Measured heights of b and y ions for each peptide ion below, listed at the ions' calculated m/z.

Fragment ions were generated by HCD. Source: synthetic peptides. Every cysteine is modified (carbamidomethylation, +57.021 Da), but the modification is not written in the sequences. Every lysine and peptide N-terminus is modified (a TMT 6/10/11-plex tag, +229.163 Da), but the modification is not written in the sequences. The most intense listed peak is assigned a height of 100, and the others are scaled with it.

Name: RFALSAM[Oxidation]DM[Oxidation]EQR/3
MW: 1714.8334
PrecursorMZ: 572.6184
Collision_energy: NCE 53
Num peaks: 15
175.119 100 y1
193.639 70 b1 2+
267.173 19 b2 2+
302.692 26 b3 2+
303.178 99 y2
359.234 13 b4 2+
386.271 27 b1
402.750 33 b5 2+
432.220 18 y3
438.269 21 b6 2+
533.340 11 b2
604.377 14 b3
717.461 8 b4
804.493 9 b5
875.530 6 b6

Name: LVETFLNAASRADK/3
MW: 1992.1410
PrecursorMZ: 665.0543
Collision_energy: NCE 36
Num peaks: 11
343.254 75 b1
376.276 100 y1
442.323 25 b2
562.340 50 y3
571.365 25 b3
672.413 25 b4
711.899 25 y11 2+
776.420 25 y12 2+
809.444 25 b13 2+
819.481 50 b5
825.954 50 y13 2+

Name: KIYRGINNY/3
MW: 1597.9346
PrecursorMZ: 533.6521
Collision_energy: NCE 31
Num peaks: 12
182.081 44 y1
294.218 23 b1 2+
296.124 11 y2
350.760 17 b2 2+
432.291 18 b3 2+
510.342 6 b4 2+
538.853 8 b5 2+
595.395 14 b6 2+
652.416 70 b7 2+
709.438 100 b8 2+
899.437 14 y7
1012.521 26 y8

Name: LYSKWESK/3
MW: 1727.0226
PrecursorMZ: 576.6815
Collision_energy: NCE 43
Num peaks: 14
343.254 100 b1
376.276 52 y1
463.308 79 y2
475.807 16 b4 2+
506.318 37 b2
568.347 9 y5 2+
568.847 11 b5 2+
592.350 46 y3
593.350 30 b3
611.863 18 y6 2+
633.368 14 b6 2+
676.884 4 b7 2+
693.395 22 y7 2+
778.430 45 y4

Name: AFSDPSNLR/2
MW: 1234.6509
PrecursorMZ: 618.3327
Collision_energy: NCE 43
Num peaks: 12
175.119 28 y1
288.203 5 y2
301.207 21 b1
402.246 2 y3
448.276 10 b2
489.278 1 y4
535.308 8 b3
586.331 100 y5
650.335 56 b4
834.419 2 b6
935.458 1 y8
948.462 3 b7

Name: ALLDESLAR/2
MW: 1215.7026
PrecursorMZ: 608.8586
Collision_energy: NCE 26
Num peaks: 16
175.119 37 y1
246.156 2 y2
301.207 21 b1
359.240 2 y3
414.291 16 b2
446.272 36 y4
527.375 10 b3
575.315 99 y5
642.402 100 b4
690.342 9 y6
771.445 30 b5
803.426 14 y7
858.477 21 b6
916.510 18 y8
971.561 17 b7
1042.598 22 b8